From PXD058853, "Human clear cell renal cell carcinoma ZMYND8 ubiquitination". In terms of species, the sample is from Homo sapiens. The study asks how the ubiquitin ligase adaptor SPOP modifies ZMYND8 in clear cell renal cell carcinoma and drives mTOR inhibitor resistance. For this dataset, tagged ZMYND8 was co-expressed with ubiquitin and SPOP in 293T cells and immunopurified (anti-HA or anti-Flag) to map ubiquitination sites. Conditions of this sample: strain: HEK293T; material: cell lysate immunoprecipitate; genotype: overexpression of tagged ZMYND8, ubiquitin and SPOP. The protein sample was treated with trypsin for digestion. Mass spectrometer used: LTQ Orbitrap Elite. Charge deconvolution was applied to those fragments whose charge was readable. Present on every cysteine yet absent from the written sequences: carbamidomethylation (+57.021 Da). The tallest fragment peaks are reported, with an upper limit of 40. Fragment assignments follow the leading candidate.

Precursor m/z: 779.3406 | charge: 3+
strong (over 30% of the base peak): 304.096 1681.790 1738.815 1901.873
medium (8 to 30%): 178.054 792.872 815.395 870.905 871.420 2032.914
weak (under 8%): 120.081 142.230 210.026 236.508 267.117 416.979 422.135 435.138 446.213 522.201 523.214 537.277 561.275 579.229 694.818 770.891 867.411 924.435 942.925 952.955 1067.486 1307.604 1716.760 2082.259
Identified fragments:
ion	m/z
y16	1681.790
y17	1738.815
y18	1901.873
b3	304.096
y8	815.395
y19	2032.914
y15²⁺	792.872
b4	435.138
y18-NH3²⁺	942.925
y13²⁺	694.818
y10	1067.486
Proposed sequence: DGMMYGPPVGTYHDPSAQEAGR, probability 0.90
Modified residues: none
Explained intensity: 75%
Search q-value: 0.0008
Protein: Transcription factor 20 (TCF20, Q9UGU0)
Location: 1141-1162
Taxon: Homo sapiens
Neutral mass: 2335.000 Da